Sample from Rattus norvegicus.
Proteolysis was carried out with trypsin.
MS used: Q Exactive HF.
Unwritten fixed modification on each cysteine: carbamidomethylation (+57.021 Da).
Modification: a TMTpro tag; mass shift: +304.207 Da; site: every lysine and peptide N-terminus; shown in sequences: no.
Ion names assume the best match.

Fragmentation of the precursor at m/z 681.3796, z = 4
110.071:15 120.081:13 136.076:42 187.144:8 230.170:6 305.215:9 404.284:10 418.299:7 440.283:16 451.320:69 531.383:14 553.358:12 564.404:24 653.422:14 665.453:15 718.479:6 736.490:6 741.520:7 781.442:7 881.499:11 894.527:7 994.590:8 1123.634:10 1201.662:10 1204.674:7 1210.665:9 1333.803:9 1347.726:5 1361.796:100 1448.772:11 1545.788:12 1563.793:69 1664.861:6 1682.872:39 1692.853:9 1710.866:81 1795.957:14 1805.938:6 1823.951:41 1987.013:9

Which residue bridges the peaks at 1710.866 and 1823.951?
Delta = 113.085; match: leucine or isoleucine (L/I) (residue mass 113.084).

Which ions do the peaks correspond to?
m/z 110.071: imm(H)
m/z 120.081: imm(F)
m/z 136.076: imm(Y)
m/z 305.215: intact tag
m/z 440.283: a1
m/z 451.320: y1
m/z 564.404: y2
m/z 665.453: y3
m/z 718.479: y4-H2O
m/z 736.490: y4
m/z 881.499: b5
m/z 994.590: b6
m/z 1123.634: b7
m/z 1210.665: b8
m/z 1347.726: b9
m/z 1448.772: b10
m/z 1545.788: b11-H2O
m/z 1563.793: b11
m/z 1682.872: a12
m/z 1692.853: b12-H2O
m/z 1710.866: b12
m/z 1795.957: a13
m/z 1805.938: b13-H2O
m/z 1823.951: b13
m/z 1987.013: b14

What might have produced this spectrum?
YLSNVIESHTDFIYATIK
Conf.: 0.98

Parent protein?
Isoleucine--tRNA ligase, cytoplasmic (Iars1, F1LS86), residues 1021 to 1038.

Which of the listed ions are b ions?
b5, b6, b7, b8, b9, b10, b11, b12, b13 and b14.

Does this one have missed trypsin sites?
Count: 0.